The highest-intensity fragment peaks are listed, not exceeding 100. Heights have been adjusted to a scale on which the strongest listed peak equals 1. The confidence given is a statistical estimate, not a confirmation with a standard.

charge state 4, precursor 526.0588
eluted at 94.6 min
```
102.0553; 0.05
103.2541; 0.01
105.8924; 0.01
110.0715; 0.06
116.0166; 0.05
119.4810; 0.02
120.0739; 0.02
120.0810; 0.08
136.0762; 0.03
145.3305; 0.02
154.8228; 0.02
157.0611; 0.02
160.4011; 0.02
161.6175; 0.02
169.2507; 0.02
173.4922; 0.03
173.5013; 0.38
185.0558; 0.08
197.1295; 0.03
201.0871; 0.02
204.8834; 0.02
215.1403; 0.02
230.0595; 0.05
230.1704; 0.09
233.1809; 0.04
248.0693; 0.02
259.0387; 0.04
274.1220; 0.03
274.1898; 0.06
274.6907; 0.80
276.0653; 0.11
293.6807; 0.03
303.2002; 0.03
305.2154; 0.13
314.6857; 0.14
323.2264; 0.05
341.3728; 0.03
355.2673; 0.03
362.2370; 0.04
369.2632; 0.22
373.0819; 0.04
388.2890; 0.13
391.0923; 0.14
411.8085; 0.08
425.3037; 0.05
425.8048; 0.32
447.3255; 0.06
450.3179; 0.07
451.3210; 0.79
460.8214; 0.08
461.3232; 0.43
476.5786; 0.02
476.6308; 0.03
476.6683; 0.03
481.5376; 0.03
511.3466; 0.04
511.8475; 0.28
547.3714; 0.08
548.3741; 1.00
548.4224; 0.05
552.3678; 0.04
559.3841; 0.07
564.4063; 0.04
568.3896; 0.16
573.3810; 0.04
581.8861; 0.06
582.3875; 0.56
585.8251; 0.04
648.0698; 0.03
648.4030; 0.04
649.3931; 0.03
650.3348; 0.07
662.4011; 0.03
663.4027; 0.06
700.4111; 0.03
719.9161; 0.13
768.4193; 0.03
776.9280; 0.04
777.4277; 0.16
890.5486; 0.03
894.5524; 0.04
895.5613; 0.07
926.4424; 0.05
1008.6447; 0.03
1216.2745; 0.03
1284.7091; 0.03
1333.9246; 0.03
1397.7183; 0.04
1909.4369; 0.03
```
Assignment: [+304.2071]-K[+304.2071]IAELC[+57.0215]DDPK[+304.2071] (very high, 99%)
Molecular formula: C74[13C]21H160N16[15N]6O27S; Calculated mass: 2100.2071 Da; Protein match: Vinculin (Vcl, Q64727); Protein positions: 417-426; Organism: Mus musculus; Measured neutral mass: 2100.206 Da; Order taken from the database: E4-L5
Labelled peaks: immonium E = 102.0553; int(AE) = 201.0871; int(C[+57.0215]D-CO) = 248.0693; int(LC[+57.0215]) = 274.1220; y2++ = 274.6907; int(C[+57.0215]D) = 276.0653; tag ion = 305.2154; b1++ = 369.2632; int(C[+57.0215]DD) = 391.0923; b2++ = 425.8048; y1+ = 451.3210; b3++ = 461.3232; y2+ = 548.3741; b5-H2O++ = 573.3810; b5++ = 582.3875; b6++ = 662.4011; y3+ = 663.4027; b7++ = 719.9161; b8-H2O++ = 768.4193; b8++ = 777.4277

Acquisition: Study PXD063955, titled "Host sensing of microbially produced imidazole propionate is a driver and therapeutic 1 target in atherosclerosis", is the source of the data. The sample comes from Mus musculus. Proteins were cut into peptides with trypsin. Fragment spectra were generated by HCD and measured on Orbitrap Fusion.